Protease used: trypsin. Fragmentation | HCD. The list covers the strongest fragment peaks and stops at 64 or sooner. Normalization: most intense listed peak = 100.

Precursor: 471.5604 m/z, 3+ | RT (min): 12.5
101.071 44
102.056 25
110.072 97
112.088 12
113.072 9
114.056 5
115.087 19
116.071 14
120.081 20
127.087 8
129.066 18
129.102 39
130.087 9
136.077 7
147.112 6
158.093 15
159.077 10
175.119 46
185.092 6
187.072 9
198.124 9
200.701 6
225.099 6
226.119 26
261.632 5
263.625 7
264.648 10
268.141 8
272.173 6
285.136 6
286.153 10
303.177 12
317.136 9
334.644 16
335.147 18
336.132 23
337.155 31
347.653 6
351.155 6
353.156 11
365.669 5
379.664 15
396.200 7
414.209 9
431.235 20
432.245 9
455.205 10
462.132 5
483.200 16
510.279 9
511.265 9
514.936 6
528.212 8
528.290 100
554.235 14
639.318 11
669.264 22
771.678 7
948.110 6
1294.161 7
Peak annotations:
ion	m/z
a1	101.071
H immonium	110.072
R-NH3 immonium	112.088
F immonium	120.081
y1-NH3	158.093
internal-AD-CO	159.077
y1	175.119
internal-AD	187.072
internal-QP-CO	198.124
internal-SH	225.099
internal-QP	226.119
y4++	264.648
internal-HF	285.136
y2-NH3	286.153
y2	303.177
b6-H2O++	334.644
b3-H2O	335.147
b3-NH3	336.132
b3	353.156
y3-NH3	414.209
y3	431.235
b4-NH3	483.200
y4-H2O	510.279
y4-NH3	511.265
y4	528.290
b5-NH3	554.235
y5-NH3	639.318
b6-NH3	669.264
Best hit: QSHFADAQPQQR, fairly high, 90%
Mods: none | Error: +0.1 ppm | Explained intensity: 65% | Order not shown by the fragments: Q1-H3, F4-Q8